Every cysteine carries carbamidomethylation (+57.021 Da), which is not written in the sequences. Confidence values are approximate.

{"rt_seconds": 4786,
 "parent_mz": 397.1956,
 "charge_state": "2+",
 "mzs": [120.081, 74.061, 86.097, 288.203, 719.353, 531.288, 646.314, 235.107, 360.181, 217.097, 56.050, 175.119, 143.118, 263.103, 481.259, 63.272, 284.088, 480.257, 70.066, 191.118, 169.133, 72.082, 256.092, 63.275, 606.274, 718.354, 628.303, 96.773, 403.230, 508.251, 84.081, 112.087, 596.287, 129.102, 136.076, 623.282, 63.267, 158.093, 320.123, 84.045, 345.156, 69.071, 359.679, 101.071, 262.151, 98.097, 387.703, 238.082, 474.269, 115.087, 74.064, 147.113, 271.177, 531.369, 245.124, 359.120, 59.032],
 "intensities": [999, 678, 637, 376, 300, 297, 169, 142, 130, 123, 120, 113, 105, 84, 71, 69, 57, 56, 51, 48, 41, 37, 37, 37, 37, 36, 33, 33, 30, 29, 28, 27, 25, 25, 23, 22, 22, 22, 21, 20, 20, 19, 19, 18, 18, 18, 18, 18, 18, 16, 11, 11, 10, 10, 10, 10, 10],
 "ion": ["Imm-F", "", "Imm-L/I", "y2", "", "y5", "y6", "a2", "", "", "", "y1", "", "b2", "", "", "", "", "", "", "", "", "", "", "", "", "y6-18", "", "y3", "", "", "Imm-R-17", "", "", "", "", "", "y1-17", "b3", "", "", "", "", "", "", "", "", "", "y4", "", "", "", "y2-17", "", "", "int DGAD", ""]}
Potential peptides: {"FDGADLR": "99%"}
Calculated monoisotopic mass: 792.3766 Da
Share of listed intensity explained: 55%
Bond coverage: 6 of 6
Residues the ladder does not order: none

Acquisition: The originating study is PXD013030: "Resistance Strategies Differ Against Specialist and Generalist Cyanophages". Protease: trypsin. MS instrument: Q Exactive | fragmentation: HCD.